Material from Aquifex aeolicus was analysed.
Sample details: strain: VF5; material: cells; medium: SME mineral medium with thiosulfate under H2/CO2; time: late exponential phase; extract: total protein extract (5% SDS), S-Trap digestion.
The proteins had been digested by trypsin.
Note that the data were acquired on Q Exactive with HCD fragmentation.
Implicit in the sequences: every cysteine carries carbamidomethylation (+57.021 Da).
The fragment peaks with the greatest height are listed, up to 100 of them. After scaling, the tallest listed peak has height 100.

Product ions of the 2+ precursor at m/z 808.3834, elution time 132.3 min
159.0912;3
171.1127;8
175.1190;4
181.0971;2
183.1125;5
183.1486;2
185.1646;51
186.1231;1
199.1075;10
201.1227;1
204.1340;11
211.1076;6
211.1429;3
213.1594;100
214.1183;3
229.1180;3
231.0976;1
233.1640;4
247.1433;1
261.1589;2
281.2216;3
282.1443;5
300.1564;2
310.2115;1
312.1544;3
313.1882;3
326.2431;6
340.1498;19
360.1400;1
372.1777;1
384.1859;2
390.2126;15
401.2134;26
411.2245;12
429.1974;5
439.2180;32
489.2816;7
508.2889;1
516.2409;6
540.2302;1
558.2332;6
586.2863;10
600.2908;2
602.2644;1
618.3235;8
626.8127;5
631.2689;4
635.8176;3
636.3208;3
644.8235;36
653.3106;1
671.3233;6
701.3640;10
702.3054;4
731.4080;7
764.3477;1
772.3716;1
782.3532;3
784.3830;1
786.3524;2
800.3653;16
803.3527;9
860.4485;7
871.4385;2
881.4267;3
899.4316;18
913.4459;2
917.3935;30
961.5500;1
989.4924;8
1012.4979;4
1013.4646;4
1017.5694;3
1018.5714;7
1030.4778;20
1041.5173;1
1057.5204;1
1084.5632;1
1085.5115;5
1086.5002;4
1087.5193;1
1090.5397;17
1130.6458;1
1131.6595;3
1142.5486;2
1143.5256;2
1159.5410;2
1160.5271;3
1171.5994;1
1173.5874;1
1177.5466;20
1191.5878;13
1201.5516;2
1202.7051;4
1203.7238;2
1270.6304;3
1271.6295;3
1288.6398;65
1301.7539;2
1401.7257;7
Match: [-17.0265]-QVEVFINTADDPER
Conf.: near certain
Modifications: cyclisation to pyroglutamate on the N-terminus; Chemical formula: C70H106N18O26; Theoretical neutral mass: 1614.7526 Da; Error: -0.2 ppm; Intensity explained: 27%; Backbone bonds with an ion: 11 of 13; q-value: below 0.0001; Taxon: Aquifex aeolicus
Fragment matches: 175.12 [y1], 183.11 [a2], 211.11 [b2], 312.15 [a3], 340.15 [b3], 384.19 [y3-17], 401.21 [y3], 411.22 [a4], 439.22 [b4], 516.24 [y4], 586.29 [b5], 631.27 [y5], 702.31 [y6], 803.35 [y7], 917.39 [y8], 1030.48 [y9], 1159.54 [y10-18], 1160.53 [y10-17], 1177.55 [y10]
Apparently also in the isolation window: IVIPTTEELEVWGK, 2+, precursor 807.44. Ions: 204.13 [y2], 213.16 [b2], 326.24 [b3], 390.21 [y3], 489.28 [y4], 618.32 [y5], 731.41 [y6], 860.45 [y7], 989.49 [y8], 1090.54 [y9], 1191.59 [y10], 1288.64 [y11], 1401.73 [y12]